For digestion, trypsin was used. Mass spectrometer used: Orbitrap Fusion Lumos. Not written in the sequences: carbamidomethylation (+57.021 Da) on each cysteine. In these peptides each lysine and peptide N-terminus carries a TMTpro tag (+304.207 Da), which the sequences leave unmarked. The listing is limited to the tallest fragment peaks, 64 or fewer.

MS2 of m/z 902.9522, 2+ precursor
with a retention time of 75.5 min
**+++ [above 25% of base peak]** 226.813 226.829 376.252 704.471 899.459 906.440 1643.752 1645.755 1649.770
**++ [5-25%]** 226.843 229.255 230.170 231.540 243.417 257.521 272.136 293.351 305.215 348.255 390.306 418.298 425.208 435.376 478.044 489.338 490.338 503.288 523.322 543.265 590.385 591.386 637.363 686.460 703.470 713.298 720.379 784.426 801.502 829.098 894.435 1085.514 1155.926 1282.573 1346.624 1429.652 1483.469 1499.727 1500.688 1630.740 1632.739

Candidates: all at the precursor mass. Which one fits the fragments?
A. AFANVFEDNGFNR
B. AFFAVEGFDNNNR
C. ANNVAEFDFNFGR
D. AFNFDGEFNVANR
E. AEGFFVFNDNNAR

AFNFDGEFNVANR, listed as D. Matched b and y ion counts: 4 for A, 4 for B, 2 for C, 12 for D and 2 for E.

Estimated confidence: almost certain, 99%
Fragment matches: y2-NH3 272.136; intact tag 305.215; a1 348.255; b1 376.252; y7++ 425.208; b2 523.322; b3 637.363; y6 720.379; b4 784.426; prec-NH3++ 894.435; b5 899.459; y8 906.440; b7 1085.514; y11 1282.573; b9 1346.624; y12 1429.652; b11-NH3 1499.727